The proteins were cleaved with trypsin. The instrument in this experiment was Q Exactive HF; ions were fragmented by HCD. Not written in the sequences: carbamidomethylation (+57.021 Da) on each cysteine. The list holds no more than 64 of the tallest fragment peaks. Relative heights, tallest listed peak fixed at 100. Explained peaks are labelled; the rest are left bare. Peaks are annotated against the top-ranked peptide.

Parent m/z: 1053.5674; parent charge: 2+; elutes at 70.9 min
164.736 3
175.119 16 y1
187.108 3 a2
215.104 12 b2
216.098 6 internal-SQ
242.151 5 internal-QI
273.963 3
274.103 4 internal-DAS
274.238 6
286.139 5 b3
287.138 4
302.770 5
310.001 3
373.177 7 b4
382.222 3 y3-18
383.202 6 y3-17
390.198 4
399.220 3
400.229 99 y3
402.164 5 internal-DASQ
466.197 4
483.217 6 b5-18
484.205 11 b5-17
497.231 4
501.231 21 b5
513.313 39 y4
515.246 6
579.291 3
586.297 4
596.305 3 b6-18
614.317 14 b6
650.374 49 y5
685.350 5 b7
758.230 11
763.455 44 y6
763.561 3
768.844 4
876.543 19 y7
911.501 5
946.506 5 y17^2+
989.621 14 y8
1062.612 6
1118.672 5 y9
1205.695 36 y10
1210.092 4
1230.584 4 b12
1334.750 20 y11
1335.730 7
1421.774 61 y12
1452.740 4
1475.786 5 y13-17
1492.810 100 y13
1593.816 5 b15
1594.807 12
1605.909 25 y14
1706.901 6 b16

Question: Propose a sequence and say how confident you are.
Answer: VDASQIASESELILHLPQR, probability 0.99

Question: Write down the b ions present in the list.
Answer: b2, b3, b4, b5, b6, b7, b12, b15 and b16.

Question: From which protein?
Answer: Protein Obscurin (Obsc, A8DYP0), residues 399 to 417.